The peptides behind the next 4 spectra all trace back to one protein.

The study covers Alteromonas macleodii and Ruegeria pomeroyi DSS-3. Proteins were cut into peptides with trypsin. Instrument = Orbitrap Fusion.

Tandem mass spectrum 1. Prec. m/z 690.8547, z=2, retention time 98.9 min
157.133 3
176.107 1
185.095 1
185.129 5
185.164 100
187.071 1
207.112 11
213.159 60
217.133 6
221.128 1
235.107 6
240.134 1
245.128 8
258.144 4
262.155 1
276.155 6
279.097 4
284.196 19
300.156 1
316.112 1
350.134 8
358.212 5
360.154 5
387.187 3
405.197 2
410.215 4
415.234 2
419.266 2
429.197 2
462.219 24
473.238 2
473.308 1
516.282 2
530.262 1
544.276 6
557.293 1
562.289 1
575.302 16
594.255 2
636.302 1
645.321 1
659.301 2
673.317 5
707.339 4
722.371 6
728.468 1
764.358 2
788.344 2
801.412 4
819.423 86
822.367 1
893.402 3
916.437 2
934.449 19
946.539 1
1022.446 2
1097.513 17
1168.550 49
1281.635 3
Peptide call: VIAYDPFLGEEK
Probability correct: 0.99
Close rivals: none found
Ion assignments:
| m/z | ion |
|---|---|
| 157.133 | internal-IA-CO |
| 185.129 | internal-IA |
| 185.164 | a2 |
| 187.071 | internal-GE |
| 207.112 | internal-AY-CO |
| 213.159 | b2 |
| 217.133 | internal-PF-CO |
| 235.107 | internal-AY |
| 245.128 | internal-PF |
| 258.144 | y2-H2O |
| 276.155 | y2 |
| 279.097 | internal-YD |
| 284.196 | b3 |
| 300.156 | internal-LGE |
| 316.112 | internal-GEE |
| 350.134 | internal-AYD |
| 358.212 | internal-PFL |
| 360.154 | internal-DPF |
| 387.187 | y3-H2O |
| 405.197 | y3 |
| 410.215 | y7(2+) |
| 415.234 | internal-PFLG |
| 429.197 | internal-LGEE |
| 462.219 | y4 |
| 473.238 | internal-DPFL |
| 544.276 | b5-H2O |
| 557.293 | y5-H2O |
| 562.289 | b5 |
| 575.302 | y5 |
| 673.317 | internal-PFLGEE |
| 722.371 | y6 |
| 801.412 | y7-H2O |
| 819.423 | y7 |
| 916.437 | y8-H2O |
| 934.449 | y8 |
| 1097.513 | y9 |
| 1168.550 | y10 |
| 1281.635 | y11 |

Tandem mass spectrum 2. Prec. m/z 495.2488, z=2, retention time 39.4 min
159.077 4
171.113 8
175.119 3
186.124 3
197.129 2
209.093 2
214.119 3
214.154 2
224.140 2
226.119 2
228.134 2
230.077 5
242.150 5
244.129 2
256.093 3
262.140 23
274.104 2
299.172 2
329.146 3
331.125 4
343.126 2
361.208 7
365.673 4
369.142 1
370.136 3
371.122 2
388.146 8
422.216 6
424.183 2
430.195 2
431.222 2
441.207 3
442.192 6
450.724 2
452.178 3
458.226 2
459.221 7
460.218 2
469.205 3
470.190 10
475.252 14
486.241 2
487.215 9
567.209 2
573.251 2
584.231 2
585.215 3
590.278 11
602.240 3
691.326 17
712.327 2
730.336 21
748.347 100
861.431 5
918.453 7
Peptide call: AGIGTDNVDK
Probability correct: 0.99
Close rivals: none found
Ion assignments:
| m/z | ion |
|---|---|
| 159.077 | internal-GT |
| 171.113 | internal-GI |
| 186.124 | internal-NV-CO |
| 214.119 | internal-NV |
| 214.154 | a3 |
| 224.140 | b3-H2O |
| 228.134 | internal-GIG |
| 230.077 | internal-DN |
| 242.150 | b3 |
| 244.129 | y2-H2O |
| 256.093 | internal-GTD-H2O |
| 262.140 | y2 |
| 274.104 | internal-GTD |
| 299.172 | b4 |
| 329.146 | internal-DNV |
| 331.125 | internal-TDN |
| 361.208 | y3 |
| 365.673 | y7-H2O(2+) |
| 388.146 | internal-GTDN |
| 422.216 | y8-H2O(2+) |
| 430.195 | internal-TDNV |
| 431.222 | y8(2+) |
| 450.724 | y9-H2O(2+) |
| 458.226 | y4-NH3 |
| 475.252 | y4 |
| 486.241 | parent-H2O(2+) |
| 573.251 | y5-NH3 |
| 590.278 | y5 |
| 691.326 | y6 |
| 730.336 | y7-H2O |
| 748.347 | y7 |
| 861.431 | y8 |
| 918.453 | y9 |

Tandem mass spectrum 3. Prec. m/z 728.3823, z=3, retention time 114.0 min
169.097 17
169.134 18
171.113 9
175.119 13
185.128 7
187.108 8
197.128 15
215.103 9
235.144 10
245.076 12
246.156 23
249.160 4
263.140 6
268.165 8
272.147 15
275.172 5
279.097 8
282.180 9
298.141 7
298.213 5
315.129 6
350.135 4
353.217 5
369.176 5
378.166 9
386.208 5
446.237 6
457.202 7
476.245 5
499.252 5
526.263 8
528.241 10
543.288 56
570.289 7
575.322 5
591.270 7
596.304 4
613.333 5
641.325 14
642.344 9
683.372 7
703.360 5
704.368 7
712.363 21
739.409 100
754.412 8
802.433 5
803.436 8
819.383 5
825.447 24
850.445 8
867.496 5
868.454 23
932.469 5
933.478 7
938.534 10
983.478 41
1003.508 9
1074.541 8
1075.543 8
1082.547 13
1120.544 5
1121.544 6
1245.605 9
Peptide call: AAAGGEAIALLYVDEPVPAEAR
Probability correct: 0.99
Close rivals: none found
Ion assignments:
| m/z | ion |
|---|---|
| 169.097 | internal-PA |
| 169.134 | internal-PV-CO |
| 175.119 | y1 |
| 185.128 | internal-AI |
| 187.108 | internal-VD-CO |
| 197.128 | internal-PV |
| 215.103 | internal-VD |
| 245.076 | internal-DE |
| 246.156 | y2 |
| 263.140 | y5-H2O(2+) |
| 268.165 | internal-VPA |
| 272.147 | y5(2+) |
| 298.141 | internal-PAE |
| 298.213 | internal-IAL |
| 315.129 | internal-AGGE |
| 369.176 | internal-PAEA |
| 378.166 | internal-YVD |
| 446.237 | y4 |
| 457.202 | b6 |
| 526.263 | y5-NH3 |
| 528.241 | b7 |
| 543.288 | y5 |
| 613.333 | a8 |
| 641.325 | b8 |
| 712.363 | b9 |
| 739.409 | y7 |
| 825.447 | b10 |
| 850.445 | y8-H2O |
| 868.454 | y8 |
| 938.534 | b11 |
| 983.478 | y9 |
| 1082.547 | y10 |
| 1245.605 | y11 |

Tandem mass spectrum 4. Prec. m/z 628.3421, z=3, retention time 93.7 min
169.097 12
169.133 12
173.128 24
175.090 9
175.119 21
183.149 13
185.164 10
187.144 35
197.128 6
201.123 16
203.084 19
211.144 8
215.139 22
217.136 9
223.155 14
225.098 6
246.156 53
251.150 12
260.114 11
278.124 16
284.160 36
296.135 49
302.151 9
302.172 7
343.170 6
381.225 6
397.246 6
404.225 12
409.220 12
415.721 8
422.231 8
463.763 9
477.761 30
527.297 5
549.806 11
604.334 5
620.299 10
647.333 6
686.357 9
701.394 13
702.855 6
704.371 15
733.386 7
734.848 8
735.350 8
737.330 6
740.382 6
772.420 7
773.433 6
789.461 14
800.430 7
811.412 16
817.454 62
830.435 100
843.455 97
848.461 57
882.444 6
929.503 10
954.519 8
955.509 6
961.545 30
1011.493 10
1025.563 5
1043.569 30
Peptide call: RADFITLHVPLTDQTR
Probability correct: 0.99
Close rivals: none found
Ion assignments:
| m/z | ion |
|---|---|
| 175.119 | y1 |
| 343.170 | b3 |
| 404.225 | y3 |
| 415.721 | y7(2+) |
| 477.761 | b8(2+) |
| 527.297 | b9(2+) |
| 620.299 | y5 |
| 686.357 | b6-H2O |
| 704.371 | b6 |
| 733.386 | y6 |
| 789.461 | a7 |
| 800.430 | b7-NH3 |
| 817.454 | b7 |
| 830.435 | y7 |
| 929.503 | y8 |
| 954.519 | b8 |

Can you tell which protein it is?
D-3-phosphoglycerate dehydrogenase (serA, Q5LN57, Ruegeria pomeroyi).

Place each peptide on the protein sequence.
AGIGTDNVDK (74-83), VIAYDPFLGEEK (169-180), RADFITLHVPLTDQTR (197-212), AAAGGEAIALLYVDEPVPAEAR (490-511).

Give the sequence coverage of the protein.
The protein has 531 residues and they cover 60 of them (11%).